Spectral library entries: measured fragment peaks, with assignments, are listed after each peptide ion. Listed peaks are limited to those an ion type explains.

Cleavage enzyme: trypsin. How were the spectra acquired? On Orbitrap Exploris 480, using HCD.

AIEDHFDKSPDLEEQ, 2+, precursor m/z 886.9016
- 110.071,104 = imm(H)
- 130.050,195 = y1-NH3+
- 147.076,707 = y1+
- 157.134,338 = a2+
- 185.128,233 = b2+
- 213.087,242 = int. PD
- 243.136,121 = int. IE
- 258.109,712 = y2-H2O+
- 276.120,328 = y2+
- 387.150,152 = y3-H2O+
- 405.160,123 = y3+
- 455.214,190 = int. PDLE
- 518.247,118 = y4+
- 538.263,250 = a5+
- 566.255,426 = b5+
- 584.257,163 = int. PDLEE
- 628.283,259 = b11++
- 672.804,252 = y11++
- 675.816,124 = b12-H2O++
- 684.823,328 = b12++
- 713.321,507 = b6+
- 721.806,137 = y12-NH3++
- 730.326,770 = y6+
- 740.344,321 = b13-H2O++
- 749.350,691 = b13++
- 785.840,104 = y13-H2O++
- 794.842,174 = y13++
- 804.864,277 = b14-H2O++
- 813.867,1000 = b14++
- 817.356,199 = y7+
- 828.353,533 = b7+
- 877.899,650 = prec-H2O++
- 878.387,417 = prec-NH3++
- 945.452,145 = y8+
- 956.442,428 = b8+
- 1025.473,146 = b9-H2O+
- 1043.481,451 = b9+
- 1060.478,266 = y9+
- 1207.544,277 = y10+
- 1255.555,320 = b11+
- 1368.642,386 = b12+
- 1497.692,474 = b13+
- 1626.736,165 = b14+
Probability correct: 0.99

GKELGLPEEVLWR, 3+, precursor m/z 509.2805
- 102.055,245 = imm(E)
- 159.092,124 = imm(W)
- 175.119,125 = y1+
- 186.123,119 = b2+
- 300.157,92 = int. ELG
- 348.207,102 = b7++
- 356.146,219 = int. PEE
- 361.199,411 = y2+
- 428.250,152 = b4+
- 455.742,415 = y7-H2O++
- 457.254,76 = y3-NH3+
- 464.748,972 = y7++
- 467.263,92 = b5-H2O+
- 474.283,747 = y3+
- 485.271,195 = b5+
- 570.361,199 = a6+
- 573.352,571 = y4+
- 580.343,120 = b6-H2O+
- 598.354,836 = b6+
- 684.388,108 = y5-H2O+
- 702.394,1000 = y5+
- 813.426,128 = y6-H2O+
- 824.452,100 = b8+
- 831.439,548 = y6+
- 928.493,362 = y7+
- 953.491,184 = b9+
Probability correct: 0.90

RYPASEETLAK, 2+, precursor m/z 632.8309
- 102.055,262 = imm(E)
- 129.102,1000 = y1-H2O+
- 130.086,306 = y1-NH3+
- 147.113,768 = y1+
- 218.150,761 = y2+
- 331.235,175 = y3+
- 432.286,209 = y4+
- 458.713,318 = b8-H2O++
- 467.718,391 = b8++
- 623.828,294 = prec-H2O++
- 624.322,788 = prec-NH3++
- 704.334,296 = b6+
- 833.380,593 = b7+
- 916.418,468 = b8-H2O+
- 934.429,868 = b8+
- 1019.517,438 = a9+
- 1047.512,831 = b9+
- 1090.550,245 = y10-H2O+
- 1108.554,169 = y10+
- 1118.548,847 = b10+
Probability correct: 0.99

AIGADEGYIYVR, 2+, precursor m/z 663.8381
- 136.076,50 = imm(Y)
- 157.134,652 = a2+
- 175.120,106 = y1+
- 185.129,182 = b2+
- 242.150,194 = b3+
- 244.093,46 = int. GAD
- 437.252,144 = y3+
- 550.335,115 = y4+
- 713.401,79 = y5+
- 770.420,311 = y6+
- 899.463,245 = y7+
- 1014.489,347 = y8+
- 1085.523,132 = y9+
- 1142.549,1000 = y10+
Probability correct: 0.99